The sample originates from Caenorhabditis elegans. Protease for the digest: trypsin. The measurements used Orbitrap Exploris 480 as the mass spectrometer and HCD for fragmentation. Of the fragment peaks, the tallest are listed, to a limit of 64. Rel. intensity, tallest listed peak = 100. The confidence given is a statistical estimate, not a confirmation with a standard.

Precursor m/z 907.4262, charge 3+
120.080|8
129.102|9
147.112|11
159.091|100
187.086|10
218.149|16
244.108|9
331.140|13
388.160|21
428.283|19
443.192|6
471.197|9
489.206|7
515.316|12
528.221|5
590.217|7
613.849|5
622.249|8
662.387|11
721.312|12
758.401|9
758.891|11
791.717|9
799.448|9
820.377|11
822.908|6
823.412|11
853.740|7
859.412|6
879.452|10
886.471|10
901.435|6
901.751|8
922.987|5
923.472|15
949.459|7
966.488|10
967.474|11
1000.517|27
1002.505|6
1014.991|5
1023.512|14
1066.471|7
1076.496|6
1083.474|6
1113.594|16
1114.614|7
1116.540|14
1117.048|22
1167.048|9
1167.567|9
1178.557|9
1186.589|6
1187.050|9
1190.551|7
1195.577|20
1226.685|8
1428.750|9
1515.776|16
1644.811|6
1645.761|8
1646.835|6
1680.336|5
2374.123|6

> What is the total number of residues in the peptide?
A total of 26 residues.

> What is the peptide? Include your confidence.
SGWGTGENSSLESSDLINSHFSPIAK
Estimated probability: 0.90

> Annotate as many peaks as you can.
* 120.080 = imm(F)
* 129.102 = y1-H2O
* 147.112 = y1
* 159.091 = imm(W)
* 218.149 = y2
* 244.108 = int(GW)
* 331.140 = b3
* 388.160 = b4
* 428.283 = y4
* 471.197 = b5-H2O
* 489.206 = b5
* 515.316 = y5
* 528.221 = b6-H2O
* 613.849 = y11 2+
* 662.387 = y6
* 758.401 = y14 2+
* 799.448 = y7
* 822.908 = y15 2+
* 823.412 = y15 2+ isotope
* 859.412 = y24 3+
* 879.452 = y16 2+
* 886.471 = y8
* 901.435 = p-H2O 3+
* 901.751 = p-NH3 3+
* 922.987 = y17 2+
* 966.488 = y18 2+
* 1000.517 = y9
* 1014.991 = y19-NH3 2+
* 1023.512 = y19 2+
* 1113.594 = y10
* 1116.540 = y21 2+
* 1117.048 = y21 2+ isotope
* 1167.048 = y22 2+
* 1186.589 = y23-H2O 2+
* 1187.050 = y23-NH3 2+
* 1195.577 = y23 2+
* 1226.685 = y11
* 1428.750 = y13
* 1515.776 = y14
* 1644.811 = y15